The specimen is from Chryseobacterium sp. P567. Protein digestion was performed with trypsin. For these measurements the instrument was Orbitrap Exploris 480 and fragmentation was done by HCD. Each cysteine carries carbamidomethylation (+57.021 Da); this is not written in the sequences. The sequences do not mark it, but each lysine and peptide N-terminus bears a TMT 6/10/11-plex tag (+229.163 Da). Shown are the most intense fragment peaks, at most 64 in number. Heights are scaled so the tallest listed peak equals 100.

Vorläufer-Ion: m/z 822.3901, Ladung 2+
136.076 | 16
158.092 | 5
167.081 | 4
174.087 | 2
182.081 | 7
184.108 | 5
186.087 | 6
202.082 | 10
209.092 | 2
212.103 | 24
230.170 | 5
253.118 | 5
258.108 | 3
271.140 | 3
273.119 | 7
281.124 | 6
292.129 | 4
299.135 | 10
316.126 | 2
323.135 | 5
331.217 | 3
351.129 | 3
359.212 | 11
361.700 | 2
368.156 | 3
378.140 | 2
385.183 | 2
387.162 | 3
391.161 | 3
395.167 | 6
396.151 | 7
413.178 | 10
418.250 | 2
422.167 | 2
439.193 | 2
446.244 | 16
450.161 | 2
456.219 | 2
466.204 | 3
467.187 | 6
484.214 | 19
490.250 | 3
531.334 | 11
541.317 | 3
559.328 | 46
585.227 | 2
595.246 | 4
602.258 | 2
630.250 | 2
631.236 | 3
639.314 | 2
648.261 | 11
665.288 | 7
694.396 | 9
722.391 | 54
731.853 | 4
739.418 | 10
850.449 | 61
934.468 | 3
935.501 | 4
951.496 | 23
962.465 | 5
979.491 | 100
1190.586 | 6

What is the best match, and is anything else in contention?
- ESLYQEPNSNAY (very strong)

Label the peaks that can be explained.
imm. Y at 136.076, int(NA-CO) at 158.092, int(NS-CO) at 174.087, y1 at 182.081, int(PN-CO) at 184.108, int(NA) at 186.087, int(NS) at 202.082, int(PN) at 212.103, intact tag at 230.170, y2 at 253.118, int(QE) at 258.108, int(SNA) at 273.119, int(PNS-H2O) at 281.124, int(YQ) at 292.129, int(PNS) at 299.135, int(NSN) at 316.126, a1 at 331.217, b1 at 359.212, int(NSNA) at 387.162, int(PNSN) at 413.178, a2 at 418.250, b2 at 446.244, int(PNSNA) at 484.214, a3 at 531.334, b3-H2O at 541.317, b3 at 559.328, y6-NH3 at 648.261, y6 at 665.288, a4 at 694.396, b4 at 722.391, b5 at 850.449, a6 at 951.496, b6-NH3 at 962.465, b6 at 979.491, b8 at 1190.586

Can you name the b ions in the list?
b1, b2, b3, b4, b5, b6 and b8.

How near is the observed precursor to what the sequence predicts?
The theoretical value, m/z 822.3912, yields a relative error of -1.3 ppm.

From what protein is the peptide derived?
Phenylacetate-CoA oxygenase (AOB46_17290, A0A0N0IUT9, Chryseobacterium indologenes), residues 135 to 146 (other genes whose proteins hold it: 4).